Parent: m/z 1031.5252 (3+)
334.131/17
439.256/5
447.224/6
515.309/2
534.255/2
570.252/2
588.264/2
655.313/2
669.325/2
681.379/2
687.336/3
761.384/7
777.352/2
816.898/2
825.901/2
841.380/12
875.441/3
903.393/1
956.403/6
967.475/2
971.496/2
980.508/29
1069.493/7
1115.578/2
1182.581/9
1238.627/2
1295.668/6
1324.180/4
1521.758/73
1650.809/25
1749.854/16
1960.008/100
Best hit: [Formyl]-YAAISQDSGLVPIVEPEILLDGEHDIDR
Estimated confidence: 0.35
Runners-up: none found
Precursor neutral mass: 3091.554 Da
Peak identities: 439.256 int(PIVE), 447.224 b(4), 534.255 b(5), 655.313 y(5), 681.379 int(PEILLD), 761.384 y(13)(2+), 777.352 b(7), 816.898 y(14)-H2O(2+), 825.901 y(14)(2+), 841.380 y(7), 875.441 y(15)(2+), 903.393 b(9)-H2O, 956.403 y(8), 971.496 y(17)-H2O(2+), 980.508 y(17)(2+), 1069.493 y(9), 1182.581 y(10), 1295.668 y(11), 1521.758 y(13), 1650.809 y(14), 1749.854 y(15), 1960.008 y(17)

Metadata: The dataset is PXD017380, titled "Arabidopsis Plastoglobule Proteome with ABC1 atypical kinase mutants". Sample species: Arabidopsis thaliana. The sample: strain: Col-0; time: 2.5 weeks growth; medium: soil, 16 hour photoperiod. Proteolysis: trypsin. The instrument in this experiment was Q Exactive.